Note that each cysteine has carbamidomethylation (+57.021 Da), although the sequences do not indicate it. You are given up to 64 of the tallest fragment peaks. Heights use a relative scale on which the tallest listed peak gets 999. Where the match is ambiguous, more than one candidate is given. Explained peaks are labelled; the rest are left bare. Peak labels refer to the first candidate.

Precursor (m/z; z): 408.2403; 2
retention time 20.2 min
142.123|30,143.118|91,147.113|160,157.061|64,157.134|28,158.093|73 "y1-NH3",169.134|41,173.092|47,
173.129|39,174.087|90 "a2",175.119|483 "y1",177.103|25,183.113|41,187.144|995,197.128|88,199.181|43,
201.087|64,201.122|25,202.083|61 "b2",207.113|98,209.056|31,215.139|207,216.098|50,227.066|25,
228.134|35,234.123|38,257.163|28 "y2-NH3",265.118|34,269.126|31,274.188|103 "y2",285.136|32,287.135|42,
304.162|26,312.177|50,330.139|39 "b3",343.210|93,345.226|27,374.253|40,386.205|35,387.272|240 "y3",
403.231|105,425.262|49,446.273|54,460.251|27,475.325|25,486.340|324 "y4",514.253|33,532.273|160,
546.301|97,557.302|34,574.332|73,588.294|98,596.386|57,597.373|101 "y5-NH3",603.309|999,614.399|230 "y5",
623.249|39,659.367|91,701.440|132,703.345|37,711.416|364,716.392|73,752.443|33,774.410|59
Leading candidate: NSQVLVR
Match probability: 99%
Molecular formula: C34H62N12O11
Precursor mass error: -0.1 ppm
Matched intensity: 25%
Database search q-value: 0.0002
Source protein: Retinol dehydrogenase 12 (RDH12, Q96NR8)
Protein's organism: Homo sapiens
Measured neutral mass: 814.466 Da
Residues the ladder does not order: N1-S2

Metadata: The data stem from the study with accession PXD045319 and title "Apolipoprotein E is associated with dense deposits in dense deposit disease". The biological source of the sample is Homo sapiens. Experimental condition: material: laser-microdissected glomeruli (FFPE kidney biopsy); clinical group: dense deposit disease. Digestion: trypsin.